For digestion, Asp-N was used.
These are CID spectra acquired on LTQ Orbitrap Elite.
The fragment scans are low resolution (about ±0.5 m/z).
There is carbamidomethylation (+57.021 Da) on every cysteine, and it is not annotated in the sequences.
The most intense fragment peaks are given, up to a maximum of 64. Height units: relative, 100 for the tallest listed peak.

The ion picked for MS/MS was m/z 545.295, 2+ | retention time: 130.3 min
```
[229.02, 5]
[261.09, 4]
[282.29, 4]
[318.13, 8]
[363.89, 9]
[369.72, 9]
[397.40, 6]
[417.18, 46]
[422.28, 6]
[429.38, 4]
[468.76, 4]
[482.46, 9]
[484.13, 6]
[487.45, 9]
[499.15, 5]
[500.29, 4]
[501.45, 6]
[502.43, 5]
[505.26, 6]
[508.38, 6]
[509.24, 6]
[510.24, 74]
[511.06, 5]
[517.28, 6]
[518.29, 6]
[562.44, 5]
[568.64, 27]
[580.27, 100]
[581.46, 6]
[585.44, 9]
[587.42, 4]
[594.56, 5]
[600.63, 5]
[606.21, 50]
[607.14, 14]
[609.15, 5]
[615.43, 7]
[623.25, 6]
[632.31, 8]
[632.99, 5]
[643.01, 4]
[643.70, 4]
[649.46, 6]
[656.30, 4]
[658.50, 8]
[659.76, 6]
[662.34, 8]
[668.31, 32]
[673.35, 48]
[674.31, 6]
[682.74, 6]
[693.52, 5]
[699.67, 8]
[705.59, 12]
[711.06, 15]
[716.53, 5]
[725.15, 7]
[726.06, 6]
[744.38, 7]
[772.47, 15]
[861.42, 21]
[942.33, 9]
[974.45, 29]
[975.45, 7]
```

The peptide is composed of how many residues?
Peptide length = 10 residues.

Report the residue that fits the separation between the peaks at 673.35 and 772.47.
Observed 99.12, residue mass 99.07, matched to valine (V).

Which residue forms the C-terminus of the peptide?
Residue: glutamate (E).

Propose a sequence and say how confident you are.
DIPALYVGLE - high, 99%

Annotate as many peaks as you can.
[(229.02, "b2"), (261.09, "y2"), (318.13, "y3"), (417.18, "y4"), (510.24, "b5"), (511.06, "b5 isotope"), (580.27, "y5"), (581.46, "y5 isotope"), (673.35, "b6"), (674.31, "b6 isotope"), (744.38, "a7"), (772.47, "b7"), (861.42, "y8"), (974.45, "y9"), (975.45, "y9 isotope")]